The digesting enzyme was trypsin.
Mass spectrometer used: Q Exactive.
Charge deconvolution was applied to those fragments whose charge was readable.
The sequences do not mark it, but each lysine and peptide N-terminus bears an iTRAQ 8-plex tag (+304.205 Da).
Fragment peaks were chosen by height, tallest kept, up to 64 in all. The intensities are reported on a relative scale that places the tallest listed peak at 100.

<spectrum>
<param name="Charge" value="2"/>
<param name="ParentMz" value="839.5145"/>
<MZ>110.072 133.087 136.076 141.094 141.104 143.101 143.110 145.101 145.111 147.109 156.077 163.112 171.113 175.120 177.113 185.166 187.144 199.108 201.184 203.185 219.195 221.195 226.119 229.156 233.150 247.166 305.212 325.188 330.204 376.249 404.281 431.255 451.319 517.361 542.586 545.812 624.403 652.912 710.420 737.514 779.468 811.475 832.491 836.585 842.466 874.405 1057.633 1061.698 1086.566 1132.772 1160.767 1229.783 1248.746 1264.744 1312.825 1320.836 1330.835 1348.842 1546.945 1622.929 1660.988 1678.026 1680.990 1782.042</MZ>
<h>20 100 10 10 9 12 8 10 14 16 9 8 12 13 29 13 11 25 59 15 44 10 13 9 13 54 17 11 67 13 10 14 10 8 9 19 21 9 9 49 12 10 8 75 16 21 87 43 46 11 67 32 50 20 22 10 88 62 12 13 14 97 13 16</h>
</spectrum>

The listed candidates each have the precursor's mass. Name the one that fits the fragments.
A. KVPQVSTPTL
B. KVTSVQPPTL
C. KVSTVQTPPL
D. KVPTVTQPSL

KVPQVSTPTL, listed as A.

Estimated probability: 99%
Peaks accounted for: {"233.150": "y2 +TL", "330.204": "y3 +P", "431.255": "y4 +T", "842.466": "y8", "737.514": "b1 +K", "836.585": "b2 +V", "1061.698": "b4 +PQ", "1160.767": "b5 +V", "624.403": "b6^2 +S", "1348.842": "b7 +T", "1546.945": "b9 +PT", "1229.783": "b6-H2O", "1330.835": "b7-H2O", "1132.772": "a5", "325.188": "int. VPQ", "305.212": "whole tag"}